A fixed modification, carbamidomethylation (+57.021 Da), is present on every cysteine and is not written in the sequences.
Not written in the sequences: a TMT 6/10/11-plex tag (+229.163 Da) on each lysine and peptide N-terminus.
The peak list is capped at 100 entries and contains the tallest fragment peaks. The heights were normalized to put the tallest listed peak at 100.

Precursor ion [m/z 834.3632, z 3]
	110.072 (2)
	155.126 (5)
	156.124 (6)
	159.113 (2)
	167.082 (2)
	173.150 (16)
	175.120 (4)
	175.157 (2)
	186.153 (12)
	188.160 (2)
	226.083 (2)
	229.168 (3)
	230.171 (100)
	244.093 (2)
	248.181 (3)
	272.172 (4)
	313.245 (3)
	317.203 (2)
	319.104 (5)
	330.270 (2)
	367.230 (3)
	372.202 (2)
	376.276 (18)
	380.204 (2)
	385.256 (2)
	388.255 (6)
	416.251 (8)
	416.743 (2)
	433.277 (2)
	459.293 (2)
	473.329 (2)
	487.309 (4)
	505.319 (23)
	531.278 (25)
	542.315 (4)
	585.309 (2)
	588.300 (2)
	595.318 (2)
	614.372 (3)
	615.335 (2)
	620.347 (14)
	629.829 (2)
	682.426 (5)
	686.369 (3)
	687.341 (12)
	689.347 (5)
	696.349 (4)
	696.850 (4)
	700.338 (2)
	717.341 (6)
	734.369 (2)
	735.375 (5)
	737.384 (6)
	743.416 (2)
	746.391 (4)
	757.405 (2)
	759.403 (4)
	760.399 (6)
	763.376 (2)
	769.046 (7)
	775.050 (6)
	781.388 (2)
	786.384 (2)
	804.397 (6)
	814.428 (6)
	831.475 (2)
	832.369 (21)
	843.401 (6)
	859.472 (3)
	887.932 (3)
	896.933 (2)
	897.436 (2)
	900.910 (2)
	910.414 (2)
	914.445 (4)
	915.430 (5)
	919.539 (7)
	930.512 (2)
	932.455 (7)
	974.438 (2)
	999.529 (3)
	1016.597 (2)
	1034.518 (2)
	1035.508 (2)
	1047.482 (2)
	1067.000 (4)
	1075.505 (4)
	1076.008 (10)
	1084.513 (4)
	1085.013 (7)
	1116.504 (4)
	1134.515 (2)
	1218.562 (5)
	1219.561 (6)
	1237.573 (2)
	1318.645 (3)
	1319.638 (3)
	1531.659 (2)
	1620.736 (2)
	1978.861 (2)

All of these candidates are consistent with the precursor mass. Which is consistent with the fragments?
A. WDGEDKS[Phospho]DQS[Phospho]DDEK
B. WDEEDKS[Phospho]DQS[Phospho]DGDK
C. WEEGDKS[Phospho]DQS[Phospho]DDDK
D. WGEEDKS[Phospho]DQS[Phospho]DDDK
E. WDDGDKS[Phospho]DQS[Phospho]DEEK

Answer A: WDGEDKS[Phospho]DQS[Phospho]DDEK. Ion matches (b and y): 10 for A, 3 for B, 2 for C, 2 for D and 5 for E.

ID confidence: confident, 99%
Labelled peaks: 230.171 is intact tag; 531.278 is b2; 505.319 is y2; 832.369 is b5; 376.276 is y1; 620.347 is y3; 687.341 is b8-H3PO4 2+; 416.251 is b1; 932.455 is y6-H3PO4; 804.397 is y5-H3PO4; 717.341 is b4; 388.255 is a1; 735.375 is y4; 689.347 is a4; 487.309 is y2-H2O; 629.829 is b7-H3PO4 2+; 1047.482 is y7-H3PO4; 595.318 is b6 2+; 588.300 is b3